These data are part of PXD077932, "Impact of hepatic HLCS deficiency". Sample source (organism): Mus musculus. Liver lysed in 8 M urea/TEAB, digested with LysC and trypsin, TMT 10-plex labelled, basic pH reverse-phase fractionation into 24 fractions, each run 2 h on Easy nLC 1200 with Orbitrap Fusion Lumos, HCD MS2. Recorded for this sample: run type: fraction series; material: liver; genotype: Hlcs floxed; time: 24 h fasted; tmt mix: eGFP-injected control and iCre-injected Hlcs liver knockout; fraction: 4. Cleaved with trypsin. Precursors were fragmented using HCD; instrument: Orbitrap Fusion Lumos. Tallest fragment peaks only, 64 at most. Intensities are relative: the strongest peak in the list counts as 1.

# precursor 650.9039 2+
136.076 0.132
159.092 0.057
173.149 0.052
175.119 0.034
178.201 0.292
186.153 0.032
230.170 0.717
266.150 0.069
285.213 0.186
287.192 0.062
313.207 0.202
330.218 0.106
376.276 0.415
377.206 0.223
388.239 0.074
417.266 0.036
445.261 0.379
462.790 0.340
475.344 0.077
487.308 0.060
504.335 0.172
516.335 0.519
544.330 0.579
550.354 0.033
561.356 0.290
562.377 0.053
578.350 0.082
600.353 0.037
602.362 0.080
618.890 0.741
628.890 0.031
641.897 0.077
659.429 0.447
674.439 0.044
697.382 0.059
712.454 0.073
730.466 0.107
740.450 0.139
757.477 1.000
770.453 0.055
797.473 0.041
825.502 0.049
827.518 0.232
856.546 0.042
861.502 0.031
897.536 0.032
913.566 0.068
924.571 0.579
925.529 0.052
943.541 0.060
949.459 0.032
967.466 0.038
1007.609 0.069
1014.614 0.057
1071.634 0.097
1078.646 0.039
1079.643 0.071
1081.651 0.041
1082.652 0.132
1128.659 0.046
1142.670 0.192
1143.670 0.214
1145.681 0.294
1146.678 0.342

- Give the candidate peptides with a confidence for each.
  1) [TMT6plex]-GTGVPVGQK[TMT6plex] (99%)

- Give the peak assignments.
  y5+ (757.477); whole tag (230.170); b4+ (544.330); a4+ (516.335); y1+ (376.276); b3+ (445.261); y3+ (561.356); y2+ (504.335); b6+ (740.450); p-H2O++ (641.897); b2+ (388.239); a6+ (712.454); y7+ (913.566); b1+ (287.192); y2-NH3+ (487.308); y8+ (1014.614); b8+ (925.529); y6+ (856.546); b7+ (797.473); a3+ (417.266); a8+ (897.536)